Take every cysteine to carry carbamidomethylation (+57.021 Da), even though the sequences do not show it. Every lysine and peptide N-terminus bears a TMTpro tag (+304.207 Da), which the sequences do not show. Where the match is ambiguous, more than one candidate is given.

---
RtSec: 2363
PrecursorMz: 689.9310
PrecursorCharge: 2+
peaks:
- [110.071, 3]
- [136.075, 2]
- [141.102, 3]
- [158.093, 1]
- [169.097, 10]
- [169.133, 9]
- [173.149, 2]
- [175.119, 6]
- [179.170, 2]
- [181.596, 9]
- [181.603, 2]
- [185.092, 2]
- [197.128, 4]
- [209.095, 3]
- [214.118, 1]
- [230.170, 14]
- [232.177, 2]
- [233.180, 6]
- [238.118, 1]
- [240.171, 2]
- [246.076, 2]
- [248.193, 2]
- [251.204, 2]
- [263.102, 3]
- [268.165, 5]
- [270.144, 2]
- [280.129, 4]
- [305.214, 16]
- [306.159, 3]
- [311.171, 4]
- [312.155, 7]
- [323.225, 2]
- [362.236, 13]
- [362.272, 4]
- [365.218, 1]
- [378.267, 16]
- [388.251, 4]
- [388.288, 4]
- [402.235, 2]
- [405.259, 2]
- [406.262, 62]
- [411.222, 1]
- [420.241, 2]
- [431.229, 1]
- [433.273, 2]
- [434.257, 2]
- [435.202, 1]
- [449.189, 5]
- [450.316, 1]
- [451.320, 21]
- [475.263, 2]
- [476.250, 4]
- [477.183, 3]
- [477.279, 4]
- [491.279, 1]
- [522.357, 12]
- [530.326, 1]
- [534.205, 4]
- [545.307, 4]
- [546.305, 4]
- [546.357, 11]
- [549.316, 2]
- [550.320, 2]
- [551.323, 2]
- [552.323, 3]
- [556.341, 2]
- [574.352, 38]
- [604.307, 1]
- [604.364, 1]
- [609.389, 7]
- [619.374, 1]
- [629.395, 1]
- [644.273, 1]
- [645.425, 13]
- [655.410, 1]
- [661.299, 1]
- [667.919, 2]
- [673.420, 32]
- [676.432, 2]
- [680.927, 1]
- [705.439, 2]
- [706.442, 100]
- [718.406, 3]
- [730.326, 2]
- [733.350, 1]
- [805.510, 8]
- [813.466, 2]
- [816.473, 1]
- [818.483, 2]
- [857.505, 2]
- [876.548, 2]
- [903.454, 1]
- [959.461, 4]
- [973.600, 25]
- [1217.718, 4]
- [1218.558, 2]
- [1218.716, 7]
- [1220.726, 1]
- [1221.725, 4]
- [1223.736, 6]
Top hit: TPAVPSAK
Estimated probability: 0.99
Intensity explained: 64% | Cleavages seen: 7 of 7 | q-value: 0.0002 | From protein: Alpha-methylacyl-CoA racemase (Amacr, O09174) | Location: 333-340
Matched peaks: [(451.320, "y1 +K"), (522.357, "y2 +A"), (609.389, "y3 +S"), (706.442, "y4 +P"), (805.510, "y5 +V"), (876.548, "y6 +A"), (973.600, "y7 +P"), (406.262, "b1 +T"), (574.352, "b3 +PA"), (673.420, "b4 +V"), (857.505, "b6 +PS"), (556.341, "b3-H2O"), (655.410, "b4-H2O"), (378.267, "a1"), (546.357, "a3"), (645.425, "a4"), (680.927, "prec-H2O++"), (141.102, "internal PA-CO"), (169.097, "internal PA"), (169.133, "internal VP-CO"), (185.092, "internal PS"), (197.128, "internal VP"), (268.165, "internal PAV"), (365.218, "internal PAVP"), (305.214, "intact tag")]

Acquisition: Source species: Mus musculus. Experimental condition: material: liver; mixed channels: liver from 8 mouse strains (129S1/SvImJ, A/J, C57BL/6J, CAST/EiJ, NOD/ShiLtJ, NZO/HlLtJ, PWK/PhJ, WSB/EiJ). Protein digestion was performed with trypsin. Precursors were fragmented using HCD; instrument: Orbitrap Eclipse.